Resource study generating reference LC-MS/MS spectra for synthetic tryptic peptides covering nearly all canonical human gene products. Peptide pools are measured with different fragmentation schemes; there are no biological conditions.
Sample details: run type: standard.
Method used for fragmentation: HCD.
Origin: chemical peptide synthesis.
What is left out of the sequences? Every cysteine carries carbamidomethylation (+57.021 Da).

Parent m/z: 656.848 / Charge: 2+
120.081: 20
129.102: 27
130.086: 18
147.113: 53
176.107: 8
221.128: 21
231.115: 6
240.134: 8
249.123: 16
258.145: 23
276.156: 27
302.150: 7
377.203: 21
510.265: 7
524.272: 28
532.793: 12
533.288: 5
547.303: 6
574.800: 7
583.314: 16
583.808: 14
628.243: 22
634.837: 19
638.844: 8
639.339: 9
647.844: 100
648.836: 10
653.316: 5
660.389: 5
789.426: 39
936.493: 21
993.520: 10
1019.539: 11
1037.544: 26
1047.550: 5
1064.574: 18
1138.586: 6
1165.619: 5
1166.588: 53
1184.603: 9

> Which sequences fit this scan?
1. FTAARLEFTEK | near certain, 99%

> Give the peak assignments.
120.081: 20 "immonium F"
129.102: 27 "y1-H2O"
130.086: 18 "y1-NH3"
147.113: 53 "y1"
176.107: 8 "?"
221.128: 21 "a2"
231.115: 6 "b2-H2O"
240.134: 8 "?"
249.123: 16 "b2"
258.145: 23 "y2-H2O"
276.156: 27 "y2"
302.150: 7 "b3-H2O"
377.203: 21 "y3"
510.265: 7 "b9-H2O²⁺"
524.272: 28 "y4"
532.793: 12 "y9²⁺"
533.288: 5 "?"
547.303: 6 "b5"
574.800: 7 "?"
583.314: 16 "y10²⁺"
583.808: 14 "?"
628.243: 22 "?"
634.837: 19 "?"
638.844: 8 "?"
639.339: 9 "?"
647.844: 100 "precursor-H2O²⁺"
648.836: 10 "?"
653.316: 5 "y5"
660.389: 5 "b6"
789.426: 39 "b7"
936.493: 21 "b8"
993.520: 10 "?"
1019.539: 11 "b9-H2O"
1037.544: 26 "b9"
1047.550: 5 "y9-NH3"
1064.574: 18 "y9"
1138.586: 6 "a10"
1165.619: 5 "y10"
1166.588: 53 "b10"
1184.603: 9 "?"

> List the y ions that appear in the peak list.
y1, y2, y3, y4, y5, y9 and y10.

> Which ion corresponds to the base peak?
The m/z 647.844 peak is precursor-H2O²⁺, meaning the whole peptide after loss of water.

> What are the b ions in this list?
b2, b5, b6, b7, b8, b9 and b10.